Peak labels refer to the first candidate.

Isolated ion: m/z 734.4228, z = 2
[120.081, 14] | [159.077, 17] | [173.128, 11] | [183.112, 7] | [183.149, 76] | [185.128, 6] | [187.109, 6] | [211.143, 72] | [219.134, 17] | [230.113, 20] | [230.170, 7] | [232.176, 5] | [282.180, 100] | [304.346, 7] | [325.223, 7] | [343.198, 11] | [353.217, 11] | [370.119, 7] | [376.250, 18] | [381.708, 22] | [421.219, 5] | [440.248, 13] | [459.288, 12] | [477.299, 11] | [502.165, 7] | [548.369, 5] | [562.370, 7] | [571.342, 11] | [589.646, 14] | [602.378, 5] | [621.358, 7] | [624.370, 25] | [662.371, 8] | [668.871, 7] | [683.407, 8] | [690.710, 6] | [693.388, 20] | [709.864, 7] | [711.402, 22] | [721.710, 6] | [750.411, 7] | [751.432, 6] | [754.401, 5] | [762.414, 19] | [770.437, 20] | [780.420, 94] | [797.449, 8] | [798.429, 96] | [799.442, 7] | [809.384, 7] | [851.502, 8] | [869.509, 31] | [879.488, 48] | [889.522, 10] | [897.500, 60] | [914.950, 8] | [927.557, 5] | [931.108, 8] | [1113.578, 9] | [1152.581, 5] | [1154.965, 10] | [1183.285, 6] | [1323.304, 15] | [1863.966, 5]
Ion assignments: 219.13 -> y2; 571.34 -> y6; 376.25 -> b1; 477.30 -> b2; 624.37 -> b3; 711.40 -> b4; 798.43 -> b5; 897.50 -> b6; 343.20 -> y4-H2O; 459.29 -> b2-H2O; 693.39 -> b4-H2O; 780.42 -> b5-H2O; 879.49 -> b6-H2O; 683.41 -> a4; 770.44 -> a5; 869.51 -> a6; 159.08 -> int(AS); 183.15 -> int(PL-CO); 185.13 -> int(LA); 187.11 -> int(SV); 211.14 -> int(PL); 230.11 -> int(AAS); 282.18 -> int(PLA); 353.22 -> int(PLAA); 440.25 -> int(PLAAS); 120.08 -> immonium F
Proposed peptides:
#1 [+304.2071]-ATFSSVPLAASI: 0.99
Formula: C61[13C]7H111N13[15N]2O20
Monoisotopic mass: 1466.8305 Da
Precursor error: +0.3 ppm
Matched intensity: 74%
Protein match: Basement membrane-specific heparan sulfate proteoglycan core protein (HSPG2, P98160)
Order taken from the database: P7-A10, S11-I12

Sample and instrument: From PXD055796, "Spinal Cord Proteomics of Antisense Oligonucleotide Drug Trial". Taxon: Homo sapiens. Sample conditions: run type: fraction series; material: spinal cord tissue; extract: high-pH reversed-phase peptide fraction; fraction: 06. Peptides were produced with trypsin as the protease. Which instrument and fragmentation? Orbitrap Astral and HCD.